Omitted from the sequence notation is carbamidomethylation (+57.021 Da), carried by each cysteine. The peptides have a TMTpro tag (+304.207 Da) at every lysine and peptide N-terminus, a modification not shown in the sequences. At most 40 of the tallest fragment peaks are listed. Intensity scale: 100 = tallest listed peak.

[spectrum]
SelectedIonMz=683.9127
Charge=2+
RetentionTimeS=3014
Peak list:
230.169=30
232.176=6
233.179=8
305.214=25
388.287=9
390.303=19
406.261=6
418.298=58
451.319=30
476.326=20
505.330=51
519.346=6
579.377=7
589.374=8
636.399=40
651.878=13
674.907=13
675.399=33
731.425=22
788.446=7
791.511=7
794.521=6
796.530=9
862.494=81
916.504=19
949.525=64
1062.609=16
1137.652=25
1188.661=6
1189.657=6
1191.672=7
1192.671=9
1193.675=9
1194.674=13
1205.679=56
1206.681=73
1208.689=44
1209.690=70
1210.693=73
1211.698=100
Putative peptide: LSPEGQK
Certainty: 99%
Formula: C48[13C]14H105N11[15N]4O18
Theoretical neutral mass: 1365.8113 Da
Matched intensity: 42%
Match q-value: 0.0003
Protein: Tripartite motif-containing protein 5 (TRIM5, Q9C035)
Residues: 85-91
Taxon: Homo sapiens
Peak assignments: {"y(1)": 451.32, "y(2)": 579.38, "y(3)": 636.40, "y(5)": 862.49, "y(6)": 949.53, "b(1)": 418.30, "b(2)": 505.33, "b(4)": 731.43, "b(5)": 788.45, "b(6)": 916.50, "a(1)": 390.30, "prec-H2O^2": 674.91, "prec-NH3^2": 675.40, "whole tag": 305.21}

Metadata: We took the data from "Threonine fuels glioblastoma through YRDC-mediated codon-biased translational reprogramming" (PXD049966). Sample organism: Homo sapiens. The sample: strain: GSC456; material: glioblastoma stem cells; health: glioblastoma; fraction: 04. The protein sample was treated with trypsin for digestion. Measured on Orbitrap Fusion Lumos (HCD).